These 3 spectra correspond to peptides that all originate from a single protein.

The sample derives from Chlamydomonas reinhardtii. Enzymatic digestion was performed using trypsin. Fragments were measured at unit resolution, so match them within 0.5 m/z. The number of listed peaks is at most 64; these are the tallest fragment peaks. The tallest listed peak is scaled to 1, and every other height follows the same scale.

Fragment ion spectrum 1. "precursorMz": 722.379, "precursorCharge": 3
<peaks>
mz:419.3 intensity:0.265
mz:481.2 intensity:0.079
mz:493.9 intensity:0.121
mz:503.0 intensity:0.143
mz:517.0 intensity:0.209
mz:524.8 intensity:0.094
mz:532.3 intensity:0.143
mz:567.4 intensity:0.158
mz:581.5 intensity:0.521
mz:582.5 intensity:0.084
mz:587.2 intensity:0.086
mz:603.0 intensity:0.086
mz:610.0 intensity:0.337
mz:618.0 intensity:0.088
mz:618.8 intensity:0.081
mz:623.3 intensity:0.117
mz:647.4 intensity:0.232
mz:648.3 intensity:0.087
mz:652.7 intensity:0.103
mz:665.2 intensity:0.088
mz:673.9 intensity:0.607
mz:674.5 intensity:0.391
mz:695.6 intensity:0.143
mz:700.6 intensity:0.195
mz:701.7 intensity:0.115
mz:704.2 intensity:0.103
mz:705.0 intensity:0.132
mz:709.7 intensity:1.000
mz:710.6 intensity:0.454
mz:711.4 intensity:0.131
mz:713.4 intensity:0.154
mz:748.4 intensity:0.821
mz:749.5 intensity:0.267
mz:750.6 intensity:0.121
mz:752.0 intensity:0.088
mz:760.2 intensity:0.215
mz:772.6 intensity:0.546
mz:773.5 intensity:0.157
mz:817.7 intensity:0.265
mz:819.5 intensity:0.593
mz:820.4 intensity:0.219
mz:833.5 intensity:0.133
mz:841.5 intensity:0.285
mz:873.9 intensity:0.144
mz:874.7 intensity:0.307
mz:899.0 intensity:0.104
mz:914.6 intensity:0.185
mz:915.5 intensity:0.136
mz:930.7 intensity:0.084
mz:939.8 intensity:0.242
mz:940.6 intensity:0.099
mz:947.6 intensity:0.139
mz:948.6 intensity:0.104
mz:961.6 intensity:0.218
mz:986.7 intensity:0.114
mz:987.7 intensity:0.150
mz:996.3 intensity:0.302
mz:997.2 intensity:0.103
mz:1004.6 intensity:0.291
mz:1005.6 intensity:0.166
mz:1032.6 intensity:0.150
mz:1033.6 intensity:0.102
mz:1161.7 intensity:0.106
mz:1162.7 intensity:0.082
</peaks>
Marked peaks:
- y3 +MIR, 419.3
- y4 +I, 532.3
- y5 +D, 647.4
- y6 +T, 748.4
- y7 +A, 819.5
- y8 +Q, 947.6
- y9 +G, 1004.6
- y9^2, 503.0
- y10^2 +E, 567.4
- y11^2 +A, 603.0
- b7, 833.5
- b9 +GA, 961.6
- b9^2, 481.2
- b10 +A, 1032.6
- b10^2, 517.0
- b11 +E, 1161.7
- b11^2, 581.5
- b12^2 +G, 610.0
- b13^2 +Q, 673.9
- b14^2 +A, 709.7
- b15^2 +T, 760.2
- b16^2 +D, 817.7
- b18^2 +IM, 939.8
- b19^2 +I, 996.3
- y5 isotope, 648.3
- y6 isotope, 749.5
- y7 isotope, 820.4
- y8 isotope, 948.6
- y9 isotope, 1005.6
- b10 isotope, 1033.6
- b11 isotope, 1162.7
Peptide: IMLHQPLGAAEGQATDIMIR (99%)

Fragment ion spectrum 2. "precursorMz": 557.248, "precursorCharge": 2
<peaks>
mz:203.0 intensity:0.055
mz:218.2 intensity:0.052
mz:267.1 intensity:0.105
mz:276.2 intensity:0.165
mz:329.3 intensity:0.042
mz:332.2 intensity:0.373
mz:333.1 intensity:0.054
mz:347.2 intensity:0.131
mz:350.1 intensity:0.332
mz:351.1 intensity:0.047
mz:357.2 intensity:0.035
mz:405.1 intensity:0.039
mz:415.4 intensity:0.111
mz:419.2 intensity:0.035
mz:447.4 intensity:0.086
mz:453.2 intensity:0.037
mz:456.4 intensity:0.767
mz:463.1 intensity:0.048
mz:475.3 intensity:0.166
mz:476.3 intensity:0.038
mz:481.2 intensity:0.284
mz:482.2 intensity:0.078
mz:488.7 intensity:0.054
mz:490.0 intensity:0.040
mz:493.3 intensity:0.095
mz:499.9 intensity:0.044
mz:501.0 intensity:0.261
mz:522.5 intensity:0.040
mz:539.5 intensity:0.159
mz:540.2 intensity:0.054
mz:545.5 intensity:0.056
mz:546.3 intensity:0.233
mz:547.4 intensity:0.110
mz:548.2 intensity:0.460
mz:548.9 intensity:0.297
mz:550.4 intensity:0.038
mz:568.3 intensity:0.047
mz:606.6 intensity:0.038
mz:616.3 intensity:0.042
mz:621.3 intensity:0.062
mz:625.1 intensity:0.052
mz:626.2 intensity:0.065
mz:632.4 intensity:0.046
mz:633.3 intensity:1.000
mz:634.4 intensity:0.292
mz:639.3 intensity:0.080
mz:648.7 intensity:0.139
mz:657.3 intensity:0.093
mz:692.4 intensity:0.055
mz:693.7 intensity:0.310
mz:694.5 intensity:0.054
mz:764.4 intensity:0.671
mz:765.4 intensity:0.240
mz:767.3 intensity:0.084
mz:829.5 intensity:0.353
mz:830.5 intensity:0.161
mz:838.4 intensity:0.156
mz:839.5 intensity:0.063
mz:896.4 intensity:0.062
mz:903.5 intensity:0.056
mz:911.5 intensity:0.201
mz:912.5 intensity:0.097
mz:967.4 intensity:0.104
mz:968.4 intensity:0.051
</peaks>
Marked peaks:
- y2 +AK, 218.2
- y3 +E, 347.2
- y4 +Q, 475.3
- y5 +A, 546.3
- y6 +S, 633.3
- y7 +M, 764.4
- y8 +F, 911.5
- y8^2, 456.4
- y9^2 +S, 499.9
- b2 +DS, 203.0
- b3 +F, 350.1
- b4 +M, 481.2
- b5 +S, 568.3
- b6 +A, 639.3
- b7 +Q, 767.3
- b8 +E, 896.4
- b9 +A, 967.4
- y3-H2O, 329.3
- y6-NH3, 616.3
- b3-H2O, 332.2
- b4-H2O, 463.1
- b6-H2O, 621.3
- a4, 453.2
- prec-H2O^2, 548.2
- b3 isotope, 351.1
- y4 isotope, 476.3
- b4 isotope, 482.2
- y5 isotope, 547.4
- y6 isotope, 634.4
- y7 isotope, 765.4
- y8 isotope, 912.5
- b9 isotope, 968.4
Peptide: DSFMSAQEAK (99%)

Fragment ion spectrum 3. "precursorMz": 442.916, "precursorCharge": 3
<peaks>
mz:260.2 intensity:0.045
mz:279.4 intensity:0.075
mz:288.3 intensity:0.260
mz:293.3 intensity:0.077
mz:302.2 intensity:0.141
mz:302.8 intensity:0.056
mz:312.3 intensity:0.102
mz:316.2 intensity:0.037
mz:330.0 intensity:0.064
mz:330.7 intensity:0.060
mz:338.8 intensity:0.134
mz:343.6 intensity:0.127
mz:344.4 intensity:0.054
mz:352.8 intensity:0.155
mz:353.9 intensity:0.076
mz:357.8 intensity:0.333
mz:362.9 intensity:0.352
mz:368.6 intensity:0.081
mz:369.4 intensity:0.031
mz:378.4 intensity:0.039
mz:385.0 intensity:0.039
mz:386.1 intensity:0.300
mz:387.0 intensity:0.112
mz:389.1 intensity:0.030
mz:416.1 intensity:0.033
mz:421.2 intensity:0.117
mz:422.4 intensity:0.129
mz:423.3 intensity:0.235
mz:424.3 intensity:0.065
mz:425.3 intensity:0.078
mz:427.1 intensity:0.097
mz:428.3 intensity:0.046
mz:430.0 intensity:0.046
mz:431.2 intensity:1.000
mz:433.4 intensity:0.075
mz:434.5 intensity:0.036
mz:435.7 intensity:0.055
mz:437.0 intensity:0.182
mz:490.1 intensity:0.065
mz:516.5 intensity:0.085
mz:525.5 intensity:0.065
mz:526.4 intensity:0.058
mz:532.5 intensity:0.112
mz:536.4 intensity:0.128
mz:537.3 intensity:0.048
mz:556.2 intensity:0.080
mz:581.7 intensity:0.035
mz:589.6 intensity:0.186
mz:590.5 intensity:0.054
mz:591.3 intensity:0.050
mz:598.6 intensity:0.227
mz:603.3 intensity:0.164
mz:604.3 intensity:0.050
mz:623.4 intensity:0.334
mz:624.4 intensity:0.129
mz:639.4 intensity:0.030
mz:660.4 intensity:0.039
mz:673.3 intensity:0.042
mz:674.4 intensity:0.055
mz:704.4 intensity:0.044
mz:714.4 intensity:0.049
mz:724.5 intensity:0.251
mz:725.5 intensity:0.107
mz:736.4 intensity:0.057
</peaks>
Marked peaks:
- y3 +YIK, 423.3
- y4 +L, 536.4
- y5 +S, 623.4
- y5^2, 312.3
- y6 +T, 724.5
- y6^2, 362.9
- y10^2, 598.6
- b3 +MKE, 389.1
- b5 +TL, 603.3
- b5^2, 302.2
- b6 +T, 704.4
- b6^2, 352.8
- prec-H2O^3, 437.0
- y3 isotope, 424.3
- y4 isotope, 537.3
- b5 isotope, 604.3
- y5 isotope, 624.4
- y6 isotope, 725.5
Peptide: MKETLTSLYIK (99%)

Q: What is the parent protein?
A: ATP-dependent Clp protease proteolytic subunit (CHLRE_12g521450v5, A0A2K3D435).

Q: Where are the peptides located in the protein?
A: IMLHQPLGAAEGQATDIMIR (104-123), MKETLTSLYIK (130-140), DSFMSAQEAK (156-165).

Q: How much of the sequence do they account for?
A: 41 out of 185 residues (22%).